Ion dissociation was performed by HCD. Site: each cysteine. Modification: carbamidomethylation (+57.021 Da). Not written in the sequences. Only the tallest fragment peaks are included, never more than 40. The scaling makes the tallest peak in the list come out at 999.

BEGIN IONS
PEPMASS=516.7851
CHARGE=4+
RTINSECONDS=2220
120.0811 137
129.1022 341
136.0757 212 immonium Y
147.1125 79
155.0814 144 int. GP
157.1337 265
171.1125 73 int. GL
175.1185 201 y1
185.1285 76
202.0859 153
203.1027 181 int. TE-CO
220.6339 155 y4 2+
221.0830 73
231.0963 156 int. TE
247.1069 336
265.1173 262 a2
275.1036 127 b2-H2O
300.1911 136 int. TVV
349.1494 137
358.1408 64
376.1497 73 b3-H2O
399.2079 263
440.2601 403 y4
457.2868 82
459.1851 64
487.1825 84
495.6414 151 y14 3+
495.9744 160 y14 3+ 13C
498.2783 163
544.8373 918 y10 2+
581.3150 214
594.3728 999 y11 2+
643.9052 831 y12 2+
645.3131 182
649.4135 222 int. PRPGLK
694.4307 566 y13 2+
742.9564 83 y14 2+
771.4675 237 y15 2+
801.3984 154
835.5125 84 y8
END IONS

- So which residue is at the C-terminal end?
  Arginine, written R.

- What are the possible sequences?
  EYTEGPTVVPRPGLKPAPR
Estimated confidence: 99%

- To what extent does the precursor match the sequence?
  Since the calculated m/z is 516.7864, the error works out to -2.5 ppm.

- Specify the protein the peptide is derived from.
  Protein sprouty homolog 2 (SPRY2, O43597), residues 54 to 72.

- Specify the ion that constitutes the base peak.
  Peak at m/z 594.3728, assigned y11 2+: the last 11 residues (VPRPGLKPAPR), charge 2+.

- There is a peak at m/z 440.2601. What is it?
  m/z 440.2601 corresponds to y4, i.e. the last 4 residues (PAPR), charge 1+.